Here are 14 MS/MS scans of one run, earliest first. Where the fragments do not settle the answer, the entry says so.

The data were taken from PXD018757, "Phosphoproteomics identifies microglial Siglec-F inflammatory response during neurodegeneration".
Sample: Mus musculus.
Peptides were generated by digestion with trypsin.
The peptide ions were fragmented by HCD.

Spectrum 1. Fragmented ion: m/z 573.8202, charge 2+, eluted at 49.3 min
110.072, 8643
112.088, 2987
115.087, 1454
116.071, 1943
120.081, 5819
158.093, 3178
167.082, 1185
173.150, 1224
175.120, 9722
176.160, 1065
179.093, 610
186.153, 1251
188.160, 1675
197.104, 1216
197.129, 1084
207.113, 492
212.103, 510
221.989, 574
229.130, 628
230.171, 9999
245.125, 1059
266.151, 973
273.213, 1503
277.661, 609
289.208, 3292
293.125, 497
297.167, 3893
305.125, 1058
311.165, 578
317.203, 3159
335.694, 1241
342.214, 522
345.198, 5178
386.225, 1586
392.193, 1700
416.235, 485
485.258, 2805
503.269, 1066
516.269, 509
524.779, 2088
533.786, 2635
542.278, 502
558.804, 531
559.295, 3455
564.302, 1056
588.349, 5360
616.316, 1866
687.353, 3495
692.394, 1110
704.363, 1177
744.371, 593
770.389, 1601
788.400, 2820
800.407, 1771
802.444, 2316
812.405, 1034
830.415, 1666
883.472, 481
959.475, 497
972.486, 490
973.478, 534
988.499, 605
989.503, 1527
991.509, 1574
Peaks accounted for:
m/z 112.088: Imm-R-NH3
m/z 158.093: y1-NH3
m/z 175.120: y1
m/z 229.130: y2-NH3
m/z 230.171: intact tag
m/z 317.203: a1
m/z 342.214: y3-NH3
m/z 345.198: b1
m/z 559.295: b3
m/z 588.349: y6
m/z 616.316: b4
m/z 687.353: b5
m/z 770.389: b6-H2O
m/z 788.400: b6
m/z 802.444: y8
m/z 883.472: b7-H2O
Shortlist:
* [+229.1629]-DVDGATLAR	near certain

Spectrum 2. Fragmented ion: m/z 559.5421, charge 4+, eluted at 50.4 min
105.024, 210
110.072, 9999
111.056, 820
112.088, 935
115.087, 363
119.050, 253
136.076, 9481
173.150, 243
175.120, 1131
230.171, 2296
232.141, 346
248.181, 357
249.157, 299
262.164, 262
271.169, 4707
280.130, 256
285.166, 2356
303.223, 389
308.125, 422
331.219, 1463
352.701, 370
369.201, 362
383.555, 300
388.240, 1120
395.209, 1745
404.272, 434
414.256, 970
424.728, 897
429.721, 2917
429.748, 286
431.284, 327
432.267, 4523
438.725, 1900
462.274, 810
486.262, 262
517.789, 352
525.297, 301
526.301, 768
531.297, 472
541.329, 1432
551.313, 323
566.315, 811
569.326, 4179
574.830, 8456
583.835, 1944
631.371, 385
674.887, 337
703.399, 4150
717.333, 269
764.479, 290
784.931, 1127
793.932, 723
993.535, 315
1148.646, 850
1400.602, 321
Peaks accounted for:
m/z 110.072: Imm-H
m/z 112.088: Imm-R-NH3
m/z 136.076: Imm-Y
m/z 175.120: y1
m/z 230.171: intact tag
m/z 232.141: y2
m/z 285.166: b3++
m/z 303.223: a1
m/z 308.125: internal-YGS
m/z 331.219: b1
m/z 369.201: y3
m/z 395.209: b5++
m/z 404.272: a2
m/z 414.256: b2-H2O
m/z 429.721: b6-H2O++
m/z 432.267: b2
m/z 438.725: b6++
m/z 462.274: y6-H3PO4++
m/z 486.262: b7-H2O++
m/z 526.301: y7-H3PO4++
m/z 541.329: a3
m/z 551.313: b3-H2O
m/z 569.326: b3
m/z 574.830: y8-H3PO4++
m/z 631.371: y9-H3PO4++
m/z 674.887: y10-H3PO4++
m/z 703.399: y11-H3PO4++
m/z 784.931: y12-H3PO4++
m/z 1148.646: y8-H3PO4
Shortlist:
* [+229.1629]-TTHYGSLPQK[+229.1629]S[+79.9663]QHGR	near certain

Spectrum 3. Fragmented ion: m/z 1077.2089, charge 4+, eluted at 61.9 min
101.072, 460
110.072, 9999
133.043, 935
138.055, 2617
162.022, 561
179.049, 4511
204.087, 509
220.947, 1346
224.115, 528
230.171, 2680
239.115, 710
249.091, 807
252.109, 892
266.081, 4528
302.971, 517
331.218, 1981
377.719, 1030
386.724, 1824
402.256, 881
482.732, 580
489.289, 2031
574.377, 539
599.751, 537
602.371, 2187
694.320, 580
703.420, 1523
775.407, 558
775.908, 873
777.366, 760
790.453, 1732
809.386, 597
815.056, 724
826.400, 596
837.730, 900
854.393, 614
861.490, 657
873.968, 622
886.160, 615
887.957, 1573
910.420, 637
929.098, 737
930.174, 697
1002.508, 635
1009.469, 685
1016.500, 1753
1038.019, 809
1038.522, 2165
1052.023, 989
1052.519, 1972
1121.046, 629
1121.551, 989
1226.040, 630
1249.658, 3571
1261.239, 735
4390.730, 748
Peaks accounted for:
m/z 101.072: Imm-Q
m/z 110.072: Imm-H
m/z 133.043: Imm-C(cam)
m/z 179.049: y1
m/z 224.115: internal-NH-CO
m/z 230.171: intact tag
m/z 239.115: internal-HT
m/z 249.091: internal-TM[+15.9949]
m/z 252.109: internal-NH
m/z 266.081: y2
m/z 331.218: b1
m/z 402.256: b2
m/z 489.289: b3
m/z 574.377: a4
m/z 602.371: b4
m/z 703.420: b5
m/z 775.407: b14++
m/z 775.908: b14++ 13C
m/z 790.453: b6
m/z 861.490: b7
m/z 887.957: b16++
m/z 1016.500: b18++
m/z 1052.023: b19++
m/z 1052.519: b19++ 13C
m/z 1249.658: b11
Shortlist:
* [+229.1629]-TASLTSASSVDGSRPQPC[+57.0215]AHSDSS[+79.9663]EGM[+15.9949]GQVNHTM[+15.9949]EVSC[+57.0215]	long shot
* [+229.1629]-TASLTSASSVDGSRPQPC[+57.0215]AHSDS[+79.9663]SEGM[+15.9949]GQVNHTM[+15.9949]EVSC[+57.0215]	long shot
* [+229.1629]-TASLTSASSVDGSRPQPC[+57.0215]AHS[+79.9663]DSSEGM[+15.9949]GQVNHTM[+15.9949]EVSC[+57.0215]	long shot
* [+229.1629]-TASLTSASSVDGSRPQPC[+57.0215]AHSDSSEGM[+15.9949]GQVNHT[+79.9663]M[+15.9949]EVSC[+57.0215]	long shot

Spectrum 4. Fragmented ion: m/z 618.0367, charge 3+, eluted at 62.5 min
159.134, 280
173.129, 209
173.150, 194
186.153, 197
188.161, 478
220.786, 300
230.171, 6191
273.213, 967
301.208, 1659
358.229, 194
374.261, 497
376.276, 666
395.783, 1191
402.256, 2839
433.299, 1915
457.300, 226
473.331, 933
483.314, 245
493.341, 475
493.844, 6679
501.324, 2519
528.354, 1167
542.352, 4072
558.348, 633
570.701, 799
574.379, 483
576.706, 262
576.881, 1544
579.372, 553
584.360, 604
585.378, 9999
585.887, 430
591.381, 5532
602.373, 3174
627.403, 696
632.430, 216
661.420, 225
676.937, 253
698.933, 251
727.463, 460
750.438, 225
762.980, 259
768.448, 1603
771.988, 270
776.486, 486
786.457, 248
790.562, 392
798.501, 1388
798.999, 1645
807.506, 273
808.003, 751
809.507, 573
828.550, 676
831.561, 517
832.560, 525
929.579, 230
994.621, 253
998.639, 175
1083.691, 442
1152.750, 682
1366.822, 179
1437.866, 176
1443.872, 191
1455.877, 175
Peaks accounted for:
m/z 230.171: intact tag
m/z 273.213: a1
m/z 301.208: b1
m/z 374.261: a2
m/z 376.276: y1
m/z 395.783: y3++
m/z 402.256: b2
m/z 433.299: y2
m/z 473.331: a3
m/z 483.314: b3-H2O
m/z 493.844: y5++
m/z 501.324: b3
m/z 528.354: y6-H3PO4++
m/z 574.379: a4
m/z 576.881: y7-H3PO4++
m/z 584.360: b4-H2O
m/z 585.378: precursor-H3PO4+++
m/z 602.373: b4
m/z 627.403: y8-H3PO4++
m/z 661.420: b9-H3PO4++
m/z 676.937: y9-H3PO4++
m/z 727.463: y10-H3PO4++
m/z 768.448: b6-H3PO4
m/z 790.562: y3
m/z 1152.750: y7-H3PO4
Shortlist:
* [+229.1629]-ATVTPS[+79.9663]PVK[+229.1629]GK[+229.1629]	near certain

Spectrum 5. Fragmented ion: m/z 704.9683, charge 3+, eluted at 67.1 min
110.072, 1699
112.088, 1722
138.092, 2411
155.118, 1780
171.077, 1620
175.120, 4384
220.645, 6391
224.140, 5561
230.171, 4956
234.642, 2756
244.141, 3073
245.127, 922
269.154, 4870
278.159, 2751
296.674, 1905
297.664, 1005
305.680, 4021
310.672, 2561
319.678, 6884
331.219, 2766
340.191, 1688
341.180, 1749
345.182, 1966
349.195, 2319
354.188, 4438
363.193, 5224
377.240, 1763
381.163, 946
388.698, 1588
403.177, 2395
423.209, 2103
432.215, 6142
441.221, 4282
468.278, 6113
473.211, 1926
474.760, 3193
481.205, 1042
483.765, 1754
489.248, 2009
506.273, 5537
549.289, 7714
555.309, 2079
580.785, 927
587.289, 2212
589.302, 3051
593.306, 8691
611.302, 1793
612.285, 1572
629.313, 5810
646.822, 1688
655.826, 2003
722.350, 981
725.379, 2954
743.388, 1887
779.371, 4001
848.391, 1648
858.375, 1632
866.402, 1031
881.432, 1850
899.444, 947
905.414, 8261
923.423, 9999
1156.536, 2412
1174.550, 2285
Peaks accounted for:
m/z 110.072: Imm-H
m/z 112.088: Imm-R-NH3
m/z 175.120: y1
m/z 230.171: intact tag
m/z 234.642: b2++
m/z 244.141: y2-H2O
m/z 245.127: y2-NH3
m/z 269.154: b3-H2O++
m/z 278.159: b3++
m/z 319.678: b4-H3PO4++
m/z 331.219: b1
m/z 363.193: b5-H3PO4++
m/z 403.177: b5-H2O++
m/z 468.278: b2
m/z 489.248: y4-NH3
m/z 506.273: y4
m/z 555.309: b3
m/z 593.306: y5
m/z 722.350: y6
m/z 725.379: b5-H3PO4
m/z 779.371: y7
m/z 848.391: y8-H3PO4
m/z 899.444: b7-H3PO4
m/z 905.414: y9-H3PO4
Shortlist:
* [+229.1629]-THST[+79.9663]SSSIGS[+79.9663]GESPFSR	long shot
* [+229.1629]-THST[+79.9663]SSS[+79.9663]IGSGESPFSR	long shot
* [+229.1629]-THST[+79.9663]SS[+79.9663]SIGSGESPFSR	long shot

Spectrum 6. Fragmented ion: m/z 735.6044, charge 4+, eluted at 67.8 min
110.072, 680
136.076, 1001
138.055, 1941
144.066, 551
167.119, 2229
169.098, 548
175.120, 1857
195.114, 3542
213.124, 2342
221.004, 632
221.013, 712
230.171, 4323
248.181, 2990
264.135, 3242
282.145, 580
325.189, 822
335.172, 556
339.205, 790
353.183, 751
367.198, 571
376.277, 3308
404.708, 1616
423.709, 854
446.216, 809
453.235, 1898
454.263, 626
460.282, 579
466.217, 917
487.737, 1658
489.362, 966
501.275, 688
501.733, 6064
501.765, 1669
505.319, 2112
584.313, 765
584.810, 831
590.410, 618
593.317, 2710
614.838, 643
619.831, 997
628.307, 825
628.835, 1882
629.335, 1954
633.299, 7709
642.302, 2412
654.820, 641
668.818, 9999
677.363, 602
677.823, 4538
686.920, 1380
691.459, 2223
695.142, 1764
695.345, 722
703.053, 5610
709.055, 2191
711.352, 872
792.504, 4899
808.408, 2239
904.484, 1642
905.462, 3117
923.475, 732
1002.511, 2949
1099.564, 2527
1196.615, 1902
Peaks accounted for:
m/z 136.076: Imm-Y
m/z 167.119: internal-PP-CO
m/z 169.098: internal-AP
m/z 175.120: y1
m/z 195.114: internal-PP
m/z 230.171: intact tag
m/z 264.135: internal-PPS-H2O
m/z 282.145: internal-PPS
m/z 353.183: internal-APPS
m/z 404.708: y8-H3PO4++
m/z 453.235: y9-H3PO4++
m/z 466.217: b6++
m/z 501.275: b8-H3PO4++
m/z 501.733: b7++
m/z 501.765: y10-H3PO4++
m/z 593.317: b10-H3PO4++
m/z 628.835: b11-H3PO4++
m/z 629.335: b11-H3PO4++ 13C
m/z 633.299: b10-H2O++
m/z 642.302: b10++
m/z 668.818: b11-H2O++
m/z 677.363: b12-H3PO4++
m/z 677.823: b11++
m/z 711.352: b4
m/z 808.408: y8-H3PO4
m/z 904.484: b7-H3PO4
m/z 905.462: y9-H3PO4
m/z 1002.511: y10-H3PO4
m/z 1099.564: y11-H3PO4
m/z 1196.615: y12-H3PO4
Shortlist:
* [+229.1629]-ARSS[+79.9663]YGAPPSAPPPPPPPPPQGGS[+79.9663]QR	toss-up
* [+229.1629]-ARS[+79.9663]SYGAPPSAPPPPPPPPPQGGS[+79.9663]QR	toss-up

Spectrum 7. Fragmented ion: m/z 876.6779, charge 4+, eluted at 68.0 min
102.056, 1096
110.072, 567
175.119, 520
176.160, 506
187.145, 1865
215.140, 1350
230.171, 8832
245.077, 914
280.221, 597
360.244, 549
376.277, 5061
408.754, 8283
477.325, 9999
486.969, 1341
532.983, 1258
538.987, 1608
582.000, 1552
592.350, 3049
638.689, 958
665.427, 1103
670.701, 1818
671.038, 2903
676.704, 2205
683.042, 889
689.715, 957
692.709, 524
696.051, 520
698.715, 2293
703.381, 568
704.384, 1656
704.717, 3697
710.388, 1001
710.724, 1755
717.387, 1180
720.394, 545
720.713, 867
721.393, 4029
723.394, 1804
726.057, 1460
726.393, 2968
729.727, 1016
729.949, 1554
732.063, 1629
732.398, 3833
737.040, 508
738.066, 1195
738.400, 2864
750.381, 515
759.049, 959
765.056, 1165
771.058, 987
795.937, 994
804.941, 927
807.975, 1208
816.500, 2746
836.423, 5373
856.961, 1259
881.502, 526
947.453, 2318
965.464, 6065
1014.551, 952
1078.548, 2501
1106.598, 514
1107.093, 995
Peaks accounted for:
m/z 102.056: Imm-E
m/z 187.145: internal-TI-CO
m/z 215.140: internal-TI
m/z 230.171: intact tag
m/z 245.077: internal-ED
m/z 376.277: y1
m/z 408.754: b3++
m/z 477.325: y2
m/z 486.969: b7+++
m/z 592.350: y3
m/z 665.427: b6++
m/z 703.381: y4-H2O
m/z 721.393: y4
m/z 729.949: b7++
m/z 807.975: b9-H3PO4++
m/z 816.500: b3
m/z 836.423: y5
m/z 856.961: b9++
m/z 947.453: y6-H2O
m/z 965.464: y6
m/z 1078.548: y7
Shortlist:
* [+229.1629]-K[+229.1629]NDGVK[+229.1629]ESS[+79.9663]ES[+79.9663]TNTTIEDEDTK[+229.1629]	long shot
* [+229.1629]-K[+229.1629]NDGVK[+229.1629]ESS[+79.9663]EST[+79.9663]NTTIEDEDTK[+229.1629]	long shot
* [+229.1629]-K[+229.1629]NDGVK[+229.1629]ES[+79.9663]SES[+79.9663]TNTTIEDEDTK[+229.1629]	long shot
* [+229.1629]-K[+229.1629]NDGVK[+229.1629]ESS[+79.9663]ESTNT[+79.9663]TIEDEDTK[+229.1629]	long shot

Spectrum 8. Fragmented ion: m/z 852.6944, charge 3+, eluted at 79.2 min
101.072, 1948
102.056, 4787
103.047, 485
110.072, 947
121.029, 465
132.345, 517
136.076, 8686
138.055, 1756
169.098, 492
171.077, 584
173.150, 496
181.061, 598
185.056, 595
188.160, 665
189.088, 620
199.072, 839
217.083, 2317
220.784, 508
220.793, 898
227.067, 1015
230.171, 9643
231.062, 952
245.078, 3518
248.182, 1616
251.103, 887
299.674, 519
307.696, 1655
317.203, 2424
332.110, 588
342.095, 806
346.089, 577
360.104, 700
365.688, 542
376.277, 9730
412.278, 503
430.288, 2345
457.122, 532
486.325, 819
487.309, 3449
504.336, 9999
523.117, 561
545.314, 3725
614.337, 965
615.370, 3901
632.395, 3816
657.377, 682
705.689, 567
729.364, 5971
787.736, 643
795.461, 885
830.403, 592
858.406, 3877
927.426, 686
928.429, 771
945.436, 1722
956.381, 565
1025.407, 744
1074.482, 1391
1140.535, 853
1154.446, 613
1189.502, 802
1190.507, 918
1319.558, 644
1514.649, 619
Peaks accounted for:
m/z 101.072: Imm-Q
m/z 102.056: Imm-E
m/z 136.076: Imm-Y
m/z 189.088: internal-ES-CO
m/z 199.072: internal-ES-H2O
m/z 217.083: internal-ES
m/z 227.067: internal-DE-H2O
m/z 230.171: intact tag
m/z 231.062: internal-DD
m/z 245.078: internal-DE
m/z 317.203: b1
m/z 332.110: internal-DES
m/z 342.095: internal-DED-H2O
m/z 346.089: internal-DDD
m/z 360.104: internal-DED
m/z 376.277: y1
m/z 412.278: b2-H2O
m/z 430.288: b2
m/z 486.325: y2-H2O
m/z 487.309: y2-NH3
m/z 504.336: y2
m/z 545.314: b3
m/z 614.337: b4-H3PO4
m/z 615.370: y3-NH3
m/z 632.395: y3
m/z 729.364: b5-H3PO4
m/z 795.461: y4
m/z 858.406: b6-H3PO4
m/z 945.436: b7-H3PO4
m/z 956.381: b6
m/z 1025.407: b7-H2O
m/z 1074.482: b8-H3PO4
m/z 1140.535: y7
m/z 1154.446: b8-H2O
m/z 1189.502: b9-H3PO4
m/z 1190.507: b9-H3PO4 13C
Shortlist:
* [+229.1629]-SLDS[+79.9663]DESEDEDDDYQQK[+229.1629]	near certain

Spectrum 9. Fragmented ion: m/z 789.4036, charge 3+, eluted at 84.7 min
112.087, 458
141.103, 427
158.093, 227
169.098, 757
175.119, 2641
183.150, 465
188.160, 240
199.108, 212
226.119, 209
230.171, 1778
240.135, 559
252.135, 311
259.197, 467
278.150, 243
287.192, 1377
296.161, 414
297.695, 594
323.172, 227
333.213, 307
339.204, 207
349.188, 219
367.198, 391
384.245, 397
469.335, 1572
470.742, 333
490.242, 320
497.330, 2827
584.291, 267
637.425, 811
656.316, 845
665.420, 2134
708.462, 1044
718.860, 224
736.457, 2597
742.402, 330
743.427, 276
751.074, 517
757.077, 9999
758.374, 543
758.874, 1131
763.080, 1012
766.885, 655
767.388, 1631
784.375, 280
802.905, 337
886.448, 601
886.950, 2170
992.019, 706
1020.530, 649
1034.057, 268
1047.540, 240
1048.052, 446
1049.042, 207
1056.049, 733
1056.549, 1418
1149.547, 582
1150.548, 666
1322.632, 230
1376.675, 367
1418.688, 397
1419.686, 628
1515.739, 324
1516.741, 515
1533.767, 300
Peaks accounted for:
m/z 112.087: Imm-R-NH3
m/z 158.093: y1-NH3
m/z 175.119: y1
m/z 230.171: intact tag
m/z 240.135: internal-PAA
m/z 259.197: a1
m/z 278.150: internal-PPT-H2O
m/z 287.192: b1
m/z 296.161: internal-PPT
m/z 367.198: internal-APPT
m/z 384.245: b2
m/z 469.335: a3
m/z 470.742: y7-H3PO4++
m/z 490.242: y3
m/z 497.330: b3
m/z 637.425: a5
m/z 656.316: y5-H3PO4
m/z 665.420: b5
m/z 708.462: a6
m/z 736.457: b6
m/z 766.885: y13-H3PO4++
m/z 784.375: y6-H3PO4
m/z 886.448: y16-H3PO4++
Shortlist:
* [+229.1629]-GPLPAAPPTAPERQPS[+79.9663]WER	near certain

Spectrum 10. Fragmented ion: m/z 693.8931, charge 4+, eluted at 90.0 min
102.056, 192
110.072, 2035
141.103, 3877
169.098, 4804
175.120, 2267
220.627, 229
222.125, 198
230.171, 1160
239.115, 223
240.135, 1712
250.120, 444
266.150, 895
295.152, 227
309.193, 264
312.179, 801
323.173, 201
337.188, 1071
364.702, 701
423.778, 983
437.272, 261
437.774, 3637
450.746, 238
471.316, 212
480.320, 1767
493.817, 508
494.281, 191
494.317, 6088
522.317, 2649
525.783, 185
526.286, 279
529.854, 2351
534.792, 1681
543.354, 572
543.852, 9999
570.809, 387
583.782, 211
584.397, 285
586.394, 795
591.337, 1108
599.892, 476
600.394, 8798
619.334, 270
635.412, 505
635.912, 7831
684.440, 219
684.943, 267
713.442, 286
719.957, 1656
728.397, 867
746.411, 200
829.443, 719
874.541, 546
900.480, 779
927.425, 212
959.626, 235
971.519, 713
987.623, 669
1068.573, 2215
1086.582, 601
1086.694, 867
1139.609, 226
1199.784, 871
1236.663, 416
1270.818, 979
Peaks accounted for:
m/z 102.056: Imm-E
m/z 110.072: Imm-H
m/z 141.103: internal-AP-CO
m/z 169.098: internal-AP
m/z 175.120: y1
m/z 230.171: intact tag
m/z 239.115: internal-TH
m/z 240.135: internal-APA
m/z 266.150: internal-PAP
m/z 295.152: y2-NH3
m/z 312.179: y2
m/z 337.188: internal-APAP
m/z 364.702: y6-H3PO4++
m/z 437.774: b4++
m/z 450.746: y8-H3PO4++
m/z 494.317: b5++
m/z 522.317: y4
m/z 534.792: y10-H3PO4++
m/z 543.852: b6++
m/z 583.782: y10++
m/z 591.337: y5-H3PO4
m/z 600.394: b7++
m/z 635.912: b8++
m/z 684.440: b9++
m/z 684.943: b9++ 13C
m/z 719.957: b10++
m/z 728.397: y6-H3PO4
m/z 829.443: y7-H3PO4
m/z 874.541: b4
m/z 900.480: y8-H3PO4
m/z 927.425: y7
m/z 959.626: a5
m/z 971.519: y9-H3PO4
m/z 987.623: b5
m/z 1068.573: y10-H3PO4
m/z 1086.694: b6
m/z 1139.609: y11-H3PO4
m/z 1199.784: b7
m/z 1236.663: y21++
m/z 1270.818: b8
Shortlist:
* [+229.1629]-AK[+229.1629]SELVLAPAPAPAATHS[+79.9663]PLHR	near certain

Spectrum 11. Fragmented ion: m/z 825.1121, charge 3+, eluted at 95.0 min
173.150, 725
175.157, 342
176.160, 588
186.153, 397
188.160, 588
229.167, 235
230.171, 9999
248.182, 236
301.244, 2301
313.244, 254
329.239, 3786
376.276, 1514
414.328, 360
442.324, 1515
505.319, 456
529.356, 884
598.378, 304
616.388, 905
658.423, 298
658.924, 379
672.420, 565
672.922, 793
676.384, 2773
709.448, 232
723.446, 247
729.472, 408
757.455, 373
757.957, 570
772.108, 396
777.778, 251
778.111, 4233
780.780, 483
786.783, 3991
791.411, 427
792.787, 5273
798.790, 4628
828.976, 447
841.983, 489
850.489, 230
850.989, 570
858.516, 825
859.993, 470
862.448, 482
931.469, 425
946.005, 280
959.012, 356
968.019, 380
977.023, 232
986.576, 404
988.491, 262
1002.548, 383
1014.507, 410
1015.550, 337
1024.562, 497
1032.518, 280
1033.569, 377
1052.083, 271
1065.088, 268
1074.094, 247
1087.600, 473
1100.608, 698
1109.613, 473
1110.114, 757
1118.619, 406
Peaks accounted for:
m/z 230.171: intact tag
m/z 301.244: a1
m/z 329.239: b1
m/z 376.276: y1
m/z 414.328: a2
m/z 442.324: b2
m/z 505.319: y2
m/z 529.356: b3
m/z 598.378: b4-H2O
m/z 616.388: b4
m/z 672.420: b8++
m/z 672.922: b8++ 13C
m/z 676.384: y4
m/z 729.472: b5
m/z 757.455: b10-H3PO4++
m/z 757.957: b10-H3PO4++ 13C
m/z 791.411: y5
m/z 850.489: b12-H3PO4++
m/z 858.516: b6
m/z 862.448: y6
m/z 931.469: y7-H3PO4
m/z 986.576: b7
m/z 1032.518: y8-H3PO4
Shortlist:
* [+229.1629]-VISSIEQK[+229.1629]TS[+79.9663]ADGNEK[+229.1629]	very likely
* [+229.1629]-VISSIEQK[+229.1629]T[+79.9663]SADGNEK[+229.1629]	long shot

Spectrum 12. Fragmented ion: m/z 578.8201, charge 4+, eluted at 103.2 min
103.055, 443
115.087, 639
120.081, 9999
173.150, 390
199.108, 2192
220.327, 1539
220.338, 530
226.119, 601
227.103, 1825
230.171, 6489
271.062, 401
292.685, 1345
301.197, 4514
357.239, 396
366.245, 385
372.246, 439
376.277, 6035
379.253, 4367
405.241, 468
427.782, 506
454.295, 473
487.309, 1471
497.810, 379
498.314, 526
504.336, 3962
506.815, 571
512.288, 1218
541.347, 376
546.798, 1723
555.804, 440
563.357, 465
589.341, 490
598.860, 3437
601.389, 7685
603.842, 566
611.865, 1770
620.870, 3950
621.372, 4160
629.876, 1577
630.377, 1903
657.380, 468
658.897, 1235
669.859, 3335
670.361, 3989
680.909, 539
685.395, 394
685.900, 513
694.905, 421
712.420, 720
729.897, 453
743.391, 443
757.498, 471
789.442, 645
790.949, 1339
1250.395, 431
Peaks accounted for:
m/z 120.081: Imm-F
m/z 199.108: internal-PE-CO
m/z 226.119: internal-PQ
m/z 227.103: internal-PE
m/z 230.171: intact tag
m/z 292.685: y3-NH3++
m/z 301.197: y3++
m/z 376.277: y1
m/z 379.253: b3-H3PO4++
m/z 405.241: y5-H2O++
m/z 427.782: b4-H3PO4++
m/z 487.309: y2-NH3
m/z 504.336: y2
m/z 506.815: b6-H3PO4++
m/z 512.288: b5++
m/z 546.798: b6-H2O++
m/z 555.804: b6++
m/z 563.357: b7-H3PO4++
m/z 601.389: y3
m/z 620.870: b8-H3PO4++
m/z 621.372: b8-H3PO4++ 13C
m/z 669.859: b8++
m/z 670.361: b8++ 13C
m/z 712.420: y4-H2O
m/z 743.391: b9++
m/z 757.498: b3-H3PO4
Shortlist:
* [+229.1629]-K[+229.1629]TS[+79.9663]PASLDFPEPQK[+229.1629]	very likely
* [+229.1629]-K[+229.1629]T[+79.9663]SPASLDFPEPQK[+229.1629]	long shot

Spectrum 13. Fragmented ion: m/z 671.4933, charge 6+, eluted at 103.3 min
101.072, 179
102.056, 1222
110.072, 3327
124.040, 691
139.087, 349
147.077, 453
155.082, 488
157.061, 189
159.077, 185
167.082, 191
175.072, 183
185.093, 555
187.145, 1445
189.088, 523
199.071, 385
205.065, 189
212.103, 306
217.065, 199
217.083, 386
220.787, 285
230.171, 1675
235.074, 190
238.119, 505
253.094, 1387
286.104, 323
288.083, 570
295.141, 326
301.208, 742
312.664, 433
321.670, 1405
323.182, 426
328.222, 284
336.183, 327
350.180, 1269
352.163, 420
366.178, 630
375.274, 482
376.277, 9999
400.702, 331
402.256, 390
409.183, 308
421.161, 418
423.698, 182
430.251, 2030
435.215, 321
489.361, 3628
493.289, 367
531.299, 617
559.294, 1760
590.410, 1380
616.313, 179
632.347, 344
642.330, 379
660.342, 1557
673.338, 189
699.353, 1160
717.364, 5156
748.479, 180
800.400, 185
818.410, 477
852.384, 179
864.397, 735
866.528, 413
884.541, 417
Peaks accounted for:
m/z 102.056: Imm-E
m/z 110.072: Imm-H
m/z 147.077: internal-SS-CO
m/z 155.082: internal-GP
m/z 157.061: internal-SS-H2O
m/z 159.077: internal-TG
m/z 175.072: internal-SS
m/z 189.088: internal-SE-CO
m/z 199.071: internal-SE-H2O
m/z 205.065: internal-GM[+15.9949]
m/z 212.103: internal-GPG
m/z 217.065: internal-M[+15.9949]S-H2O
m/z 217.083: internal-SE
m/z 230.171: intact tag
m/z 235.074: internal-M[+15.9949]S
m/z 253.094: internal-HD
m/z 288.083: internal-DDG
m/z 301.208: b1
m/z 352.163: internal-HDV
m/z 366.178: internal-LHD
m/z 376.277: y1
m/z 402.256: a2
m/z 409.183: internal-HDVG
m/z 421.161: internal-PRS[+79.9663]
m/z 430.251: b2
m/z 489.361: y2
m/z 531.299: a3
m/z 559.294: b3
m/z 590.410: y3
m/z 632.347: a4
m/z 642.330: b4-H2O
m/z 660.342: b4
m/z 699.353: b5-H2O
m/z 717.364: b5
m/z 748.479: y5
m/z 800.400: b6-CH4SO
m/z 864.397: b6
m/z 884.541: y7-H2O
Shortlist:
* [+229.1629]-AEETGM[+15.9949]SSEDDGLPRS[+79.9663]PPEM[+15.9949]SLLHDVGPGTTIK[+229.1629]	long shot
* [+229.1629]-AEETGM[+15.9949]S[+79.9663]SEDDGLPRSPPEM[+15.9949]SLLHDVGPGTTIK[+229.1629]	long shot
* [+229.1629]-AEETGM[+15.9949]SS[+79.9663]EDDGLPRSPPEM[+15.9949]SLLHDVGPGTTIK[+229.1629]	long shot
* [+229.1629]-AEETGM[+15.9949]SSEDDGLPRSPPEM[+15.9949]S[+79.9663]LLHDVGPGTTIK[+229.1629]	long shot

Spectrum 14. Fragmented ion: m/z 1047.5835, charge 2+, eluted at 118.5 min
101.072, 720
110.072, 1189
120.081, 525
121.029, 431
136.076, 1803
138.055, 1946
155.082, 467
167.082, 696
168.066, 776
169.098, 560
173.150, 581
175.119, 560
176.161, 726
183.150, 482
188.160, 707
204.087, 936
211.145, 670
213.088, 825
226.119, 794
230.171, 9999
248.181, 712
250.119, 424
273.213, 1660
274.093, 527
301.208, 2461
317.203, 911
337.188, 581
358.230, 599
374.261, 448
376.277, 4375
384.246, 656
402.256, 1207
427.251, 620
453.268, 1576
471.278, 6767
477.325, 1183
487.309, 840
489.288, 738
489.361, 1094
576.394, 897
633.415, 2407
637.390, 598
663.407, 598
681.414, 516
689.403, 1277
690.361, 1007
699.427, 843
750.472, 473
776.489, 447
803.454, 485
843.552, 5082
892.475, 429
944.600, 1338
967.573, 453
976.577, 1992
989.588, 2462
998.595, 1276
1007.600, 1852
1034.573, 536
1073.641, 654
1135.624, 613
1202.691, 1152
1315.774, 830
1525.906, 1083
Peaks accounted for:
m/z 183.150: internal-PL-CO
m/z 211.145: internal-PL
m/z 230.171: intact tag
m/z 273.213: a1
m/z 301.208: b1
m/z 374.261: a2
m/z 376.277: y1
m/z 384.246: b2-H2O
m/z 402.256: b2
m/z 471.278: b3-H3PO4
m/z 489.361: y2
m/z 576.394: y3
m/z 633.415: y4
m/z 681.414: b5-H3PO4
m/z 843.552: y6
m/z 892.475: b6
m/z 944.600: y7
m/z 998.595: precursor-H3PO4++
m/z 1073.641: y8
m/z 1202.691: y9
m/z 1315.774: y10
m/z 1525.906: y12
Shortlist:
* [+229.1629]-ATS[+79.9663]PLIEETPIGSIK[+229.1629]	near certain